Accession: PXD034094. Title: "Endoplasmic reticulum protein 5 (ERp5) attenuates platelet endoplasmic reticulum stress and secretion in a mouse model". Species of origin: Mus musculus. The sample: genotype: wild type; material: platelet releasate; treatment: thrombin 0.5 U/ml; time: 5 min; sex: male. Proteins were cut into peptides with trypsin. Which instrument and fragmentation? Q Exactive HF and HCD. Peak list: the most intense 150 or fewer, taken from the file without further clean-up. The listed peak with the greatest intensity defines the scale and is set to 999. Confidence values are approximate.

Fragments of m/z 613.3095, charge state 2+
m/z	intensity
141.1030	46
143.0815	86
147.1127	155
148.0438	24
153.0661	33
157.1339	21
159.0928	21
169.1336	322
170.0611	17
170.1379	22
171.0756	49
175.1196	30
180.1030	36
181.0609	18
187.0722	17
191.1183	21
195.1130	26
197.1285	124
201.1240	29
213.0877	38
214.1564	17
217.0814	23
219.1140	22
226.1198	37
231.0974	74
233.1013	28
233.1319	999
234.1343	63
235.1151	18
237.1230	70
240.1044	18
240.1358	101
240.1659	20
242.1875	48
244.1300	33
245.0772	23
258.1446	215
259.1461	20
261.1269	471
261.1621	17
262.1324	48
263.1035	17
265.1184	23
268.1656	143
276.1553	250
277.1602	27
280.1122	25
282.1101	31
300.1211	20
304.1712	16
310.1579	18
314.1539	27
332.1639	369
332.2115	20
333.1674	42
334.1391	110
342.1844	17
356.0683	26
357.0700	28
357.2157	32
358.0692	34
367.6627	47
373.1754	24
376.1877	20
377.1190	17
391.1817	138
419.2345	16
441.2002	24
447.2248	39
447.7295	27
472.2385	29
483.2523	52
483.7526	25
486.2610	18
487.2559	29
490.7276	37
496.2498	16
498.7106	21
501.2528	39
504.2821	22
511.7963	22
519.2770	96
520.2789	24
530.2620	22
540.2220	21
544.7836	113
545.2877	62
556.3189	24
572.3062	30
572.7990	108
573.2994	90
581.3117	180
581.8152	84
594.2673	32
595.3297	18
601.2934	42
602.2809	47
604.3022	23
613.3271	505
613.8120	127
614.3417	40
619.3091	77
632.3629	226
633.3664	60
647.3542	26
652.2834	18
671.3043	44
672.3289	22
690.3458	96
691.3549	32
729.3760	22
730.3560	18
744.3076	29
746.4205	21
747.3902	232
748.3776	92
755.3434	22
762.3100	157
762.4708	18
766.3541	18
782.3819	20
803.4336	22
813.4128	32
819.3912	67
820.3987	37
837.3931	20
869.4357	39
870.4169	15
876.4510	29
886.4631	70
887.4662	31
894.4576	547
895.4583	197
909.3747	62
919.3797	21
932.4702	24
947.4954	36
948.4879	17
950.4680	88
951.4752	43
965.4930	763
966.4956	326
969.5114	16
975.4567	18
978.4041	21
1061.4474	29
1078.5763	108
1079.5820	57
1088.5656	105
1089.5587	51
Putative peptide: M(+15.99)LAFDLKDEK
Chance of being right: 99%
Modifications: oxidation on M1 | Formula: C54H88N12O18S | Calculated monoisotopic mass: 1224.6060 Da | Mass error: -1.3 ppm | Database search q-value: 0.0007 | Observed mass: 1224.604 Da | Stretches of unproven order: none
Peak labels:
147.1127  y1
191.1183  AF-CO internal
197.1285  b2-CH4SO
217.0814  DE-CO internal
219.1140  AF internal
233.1319  a2
234.1343  a2 iso1
242.1875  LK internal
244.1300  KD internal
245.0772  DE internal
258.1446  y2-H2O
259.1461  y2-H2O iso1
261.1269  b2
262.1324  b2 iso1
263.1035  FD internal
268.1656  b3-CH4SO
276.1553  y2
277.1602  y2 iso1
304.1712  a3
314.1539  b3-H2O
332.1639  b3
333.1674  b3 iso1
334.1391  AFD internal
357.2157  DLK internal
373.1754  y3-H2O
376.1877  FDL internal
391.1817  y3
447.2248  LAFD internal
472.2385  DLKD internal
483.2523  y8²⁺
483.7526  y8²⁺ iso1
504.2821  FDLK internal
519.2770  y4
520.2789  y4 iso1
530.2620  b5-CH4SO
581.3117  precursor-CH4SO²⁺
581.8152  precursor-CH4SO²⁺ iso1
604.3022  precursor-H2O²⁺
632.3629  y5
633.3664  y5 iso1
729.3760  y6-H2O
730.3560  y6-NH3
747.3902  y6
876.4510  y7-H2O
886.4631  b8-CH4SO
887.4662  b8-CH4SO iso1
894.4576  y7
895.4583  y7 iso1
950.4680  b8
951.4752  b8 iso1
965.4930  y8
966.4956  y8 iso1
1078.5763  y9
1079.5820  y9 iso1